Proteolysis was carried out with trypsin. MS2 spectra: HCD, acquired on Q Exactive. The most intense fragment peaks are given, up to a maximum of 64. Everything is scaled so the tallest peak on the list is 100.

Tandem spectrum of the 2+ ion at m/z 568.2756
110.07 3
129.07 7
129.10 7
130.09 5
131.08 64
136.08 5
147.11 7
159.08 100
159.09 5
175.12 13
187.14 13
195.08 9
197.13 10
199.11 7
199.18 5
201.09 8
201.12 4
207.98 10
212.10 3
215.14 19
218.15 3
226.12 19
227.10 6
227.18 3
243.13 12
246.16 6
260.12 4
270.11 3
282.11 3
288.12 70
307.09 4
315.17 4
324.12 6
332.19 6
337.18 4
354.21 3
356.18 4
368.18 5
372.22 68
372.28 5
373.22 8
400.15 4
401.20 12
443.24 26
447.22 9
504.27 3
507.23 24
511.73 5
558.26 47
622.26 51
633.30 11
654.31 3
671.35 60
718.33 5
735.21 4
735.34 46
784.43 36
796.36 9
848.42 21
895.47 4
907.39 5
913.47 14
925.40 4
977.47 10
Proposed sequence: SAELLDNM(ox)AR
How sure: 99%
PTMs: oxidation on M8; Elemental formula: C45H78N14O18S; Precursor mass error: +2.4 ppm; Intensity explained: 68%; Bond coverage: 7 of 9; Neutral mass: 1134.537 Da; Order taken from the database: S1-A2, N7-M8
Assigned peaks: 175.12 (y1), 246.16 (y2), 507.23 (y4), 622.26 (y5), 735.34 (y6), 368.18 (y6(2+)), 848.42 (y7), 977.47 (y8), 159.08 (b2), 288.12 (b3), 401.20 (b4), 443.24 (y4-CH4SO), 558.26 (y5-CH4SO), 671.35 (y6-CH4SO), 784.43 (y7-CH4SO), 913.47 (y8-CH4SO), 270.11 (b3-H2O), 131.08 (a2), 260.12 (a3), 199.18 (int. LL-CO), 201.09 (int. AE), 215.14 (int. EL-CO), 227.18 (int. LL), 243.13 (int. EL)